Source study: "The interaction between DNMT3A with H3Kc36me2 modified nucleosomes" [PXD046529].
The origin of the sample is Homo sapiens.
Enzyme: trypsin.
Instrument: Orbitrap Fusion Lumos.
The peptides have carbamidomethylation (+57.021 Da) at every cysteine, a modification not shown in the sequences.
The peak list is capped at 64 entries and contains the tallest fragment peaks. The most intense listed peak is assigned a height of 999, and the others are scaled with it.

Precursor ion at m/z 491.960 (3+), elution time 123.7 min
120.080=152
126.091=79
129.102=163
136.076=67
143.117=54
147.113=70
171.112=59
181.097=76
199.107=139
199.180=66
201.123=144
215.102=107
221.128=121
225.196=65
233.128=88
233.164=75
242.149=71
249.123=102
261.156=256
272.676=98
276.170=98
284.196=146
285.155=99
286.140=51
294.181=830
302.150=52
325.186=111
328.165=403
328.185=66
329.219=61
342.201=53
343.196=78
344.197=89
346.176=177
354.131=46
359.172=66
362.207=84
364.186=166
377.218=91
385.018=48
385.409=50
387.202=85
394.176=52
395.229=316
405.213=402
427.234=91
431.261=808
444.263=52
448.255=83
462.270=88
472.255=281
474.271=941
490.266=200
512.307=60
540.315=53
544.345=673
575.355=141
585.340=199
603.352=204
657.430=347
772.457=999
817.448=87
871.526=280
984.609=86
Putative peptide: AGLTFLVDLIK[Acetyl]NK
Probability: 90%
Elemental formula: C69H116N16O19 | Calculated monoisotopic mass: 1472.8603 Da | Matched intensity: 57% | Backbone bonds with an ion: 10 of 12 | Measured neutral mass: 1472.858 Da | Residues the ladder does not order: A1-L3
What each peak is:
120.080=152 = immonium F
126.091=79 = immonium K(ac)-NH3
129.102=163 = y1-H2O
136.076=67 = ?
143.117=54 = immonium K(ac)
147.113=70 = y1
171.112=59 = internal-GL
181.097=76 = ?
199.107=139 = ?
199.180=66 = ?
201.123=144 = ?
215.102=107 = internal-VD
221.128=121 = internal-TF-CO
225.196=65 = ?
233.128=88 = ?
233.164=75 = ?
242.149=71 = b3
249.123=102 = internal-TF
261.156=256 = y2
272.676=98 = y4^2+
276.170=98 = ?
284.196=146 = internal-IK[Acetyl]
285.155=99 = internal-K[Acetyl]N
286.140=51 = ?
294.181=830 = ?
302.150=52 = ?
325.186=111 = b4-H2O
328.165=403 = ?
328.185=66 = internal-LVD
329.219=61 = y5^2+
342.201=53 = internal-DLI
343.196=78 = b4
344.197=89 = internal-LTF-H2O
346.176=177 = ?
354.131=46 = ?
359.172=66 = ?
362.207=84 = internal-LTF
364.186=166 = ?
377.218=91 = ?
385.018=48 = ?
385.409=50 = ?
387.202=85 = ?
394.176=52 = ?
395.229=316 = ?
405.213=402 = ?
427.234=91 = ?
431.261=808 = y3
444.263=52 = ?
448.255=83 = ?
462.270=88 = a5
472.255=281 = b5-H2O
474.271=941 = ?
490.266=200 = b5
512.307=60 = internal-DLIK[Acetyl]
540.315=53 = ?
544.345=673 = y4
575.355=141 = a6
585.340=199 = b6-H2O
603.352=204 = b6
657.430=347 = y5
772.457=999 = y6
817.448=87 = b8
871.526=280 = y7
984.609=86 = y8